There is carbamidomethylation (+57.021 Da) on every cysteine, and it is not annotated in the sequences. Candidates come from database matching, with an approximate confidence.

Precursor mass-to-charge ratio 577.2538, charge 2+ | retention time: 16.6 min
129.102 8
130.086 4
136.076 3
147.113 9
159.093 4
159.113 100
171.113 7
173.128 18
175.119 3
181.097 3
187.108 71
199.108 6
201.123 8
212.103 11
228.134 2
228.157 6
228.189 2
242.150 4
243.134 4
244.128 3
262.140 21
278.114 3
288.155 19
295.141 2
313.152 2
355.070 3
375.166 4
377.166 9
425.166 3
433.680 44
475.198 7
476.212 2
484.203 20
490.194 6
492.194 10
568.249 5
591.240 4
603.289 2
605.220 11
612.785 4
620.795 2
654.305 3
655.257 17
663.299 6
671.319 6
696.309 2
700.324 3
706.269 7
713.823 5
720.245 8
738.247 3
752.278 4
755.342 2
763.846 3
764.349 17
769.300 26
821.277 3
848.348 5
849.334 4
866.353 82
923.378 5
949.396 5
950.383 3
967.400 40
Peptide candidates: {"SVTPNYDDDK": 0.99}
Elemental formula: C48H72N12O21; Monoisotopic mass: 1152.4935 Da; Mass error: -0.4 ppm; Matched intensity: 85%; Protein: Fibronectin type-II domain-containing protein (A0A3Q2IDD1); Species: Equus caballus; Neutral mass: 1152.493 Da; Termini: one end was not made by the enzyme; Residues the ladder does not order: S1-V2
Fragment annotation:
159.11: a2
866.35: y7
187.11: b2
433.68: y7^2+
967.40: y8
769.30: y6
262.14: y2
484.20: y8^2+
288.16: b3
173.13: VT-CO internal
655.26: y5
605.22: PNYDD internal
212.10: PN internal
492.19: y4
147.11: y1
377.17: y3
720.25: PNYDDD internal
129.10: y1-H2O
201.12: VT internal
171.11: TP-CO internal
475.20: y8-H2O^2+
490.19: PNYD internal
199.11: TP internal
568.25: parent-H2O^2+
848.35: y7-H2O
949.40: y8-H2O
130.09: y1-NH3
375.17: PNY internal
752.28: y6-NH3
136.08: Y immonium
244.13: y2-H2O
425.17: y7-NH3^2+
278.11: NY internal
181.10: TP-H2O internal
295.14: TPN-H2O internal
476.21: TPNY internal
313.15: TPN internal

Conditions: Organism of origin: Equus caballus. Sample conditions: material: seminal plasma. Proteolytic enzyme: trypsin. These are HCD spectra acquired on Q Exactive HF.